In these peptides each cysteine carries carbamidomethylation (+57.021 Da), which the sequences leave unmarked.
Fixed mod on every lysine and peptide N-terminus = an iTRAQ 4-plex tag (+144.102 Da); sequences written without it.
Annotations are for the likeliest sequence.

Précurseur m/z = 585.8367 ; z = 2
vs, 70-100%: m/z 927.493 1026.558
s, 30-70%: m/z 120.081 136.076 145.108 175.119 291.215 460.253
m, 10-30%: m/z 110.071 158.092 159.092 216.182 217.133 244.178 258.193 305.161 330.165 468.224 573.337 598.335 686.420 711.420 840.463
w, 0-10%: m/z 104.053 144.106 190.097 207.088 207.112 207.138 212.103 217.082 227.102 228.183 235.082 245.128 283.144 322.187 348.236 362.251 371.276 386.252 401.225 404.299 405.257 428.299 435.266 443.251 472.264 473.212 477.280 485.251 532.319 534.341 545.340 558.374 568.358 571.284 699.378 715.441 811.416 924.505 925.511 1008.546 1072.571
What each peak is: Imm-F (120.08); Imm-Y (136.08); tag ion (145.11); y1-NH3 (158.09); y1 (175.12); a1 (216.18); internal-SE (217.08); b1 (244.18); y2-NH3 (305.16); y2 (322.19); internal-SEI (330.17); internal-SEIL (443.25); b3 (460.25); y3-NH3 (468.22); y3 (485.25); a4 (545.34); b4 (573.34); y4 (598.34); b5 (686.42); y5 (711.42); y6 (840.46); y7 (927.49)
Candidate peptides:
- VSEILYFR - near certain
Formula: C53[13C]3H87N12[15N]O14
Share of listed intensity explained: 55%
Protein: Apoptosis facilitator Bcl-2-like protein 14 (Bcl2l14, Q9CPT0)
Residues: 186-193
Taxon: Mus musculus
Observed mass: 1169.659 Da

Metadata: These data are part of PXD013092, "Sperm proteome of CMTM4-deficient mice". Species of origin: Mus musculus. Recorded for this sample: material: sperm; itraq mix: Cmtm4 knockout and wild type. Digestion: trypsin. Acquisition instrument: Q Exactive.